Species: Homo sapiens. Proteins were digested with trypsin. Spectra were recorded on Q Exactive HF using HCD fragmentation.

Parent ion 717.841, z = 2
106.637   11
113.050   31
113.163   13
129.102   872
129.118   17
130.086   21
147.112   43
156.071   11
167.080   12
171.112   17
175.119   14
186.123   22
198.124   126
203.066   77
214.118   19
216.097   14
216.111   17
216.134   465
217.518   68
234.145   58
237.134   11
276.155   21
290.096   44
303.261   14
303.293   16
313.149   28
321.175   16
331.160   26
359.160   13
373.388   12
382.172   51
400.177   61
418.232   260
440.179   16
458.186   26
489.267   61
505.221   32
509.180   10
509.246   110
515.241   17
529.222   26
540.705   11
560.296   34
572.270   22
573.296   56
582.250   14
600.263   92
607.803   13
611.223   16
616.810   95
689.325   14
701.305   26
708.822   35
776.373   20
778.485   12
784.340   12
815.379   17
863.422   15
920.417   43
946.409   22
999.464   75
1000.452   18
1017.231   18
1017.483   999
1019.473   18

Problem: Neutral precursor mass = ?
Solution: The m/z less the proton mass (1.00728), all multiplied by 2, is 1433.667 Da.

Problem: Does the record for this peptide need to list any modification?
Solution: No modification to report.

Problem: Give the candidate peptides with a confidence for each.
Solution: SDSKPGSSEAAPSSK (confidence 0.99)

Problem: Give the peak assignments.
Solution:
y1: 147.11
y2: 234.15
y3: 321.18
y4: 418.23
y5: 489.27
y6: 560.30
y8: 776.37
y9: 863.42
y10: 920.42
y11: 1017.48
y11^2: 509.25
y12^2: 573.30
y13^2: 616.81
b2: 203.07
b3: 290.10
b5: 515.24
b6: 572.27
b10: 946.41
y1-H2O: 129.10
y1-NH3: 130.09
y2-H2O: 216.13
y11-H2O: 999.46
y11-NH3: 1000.45
y13-H2O^2: 607.80
b4-H2O: 400.18
p-H2O^2: 708.82
internal-DSK-H2O: 313.15
internal-DSK: 331.16
internal-PGSSE: 458.19
internal-PGSSEA: 529.22

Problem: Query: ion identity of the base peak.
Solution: You are looking at y11 at m/z 1017.483, which corresponds to the last 11 residues (PGSSEAAPSSK), charge 1+.

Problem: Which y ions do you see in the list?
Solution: y1, y2, y3, y4, y5, y6, y8, y9, y10, y11, y12 and y13.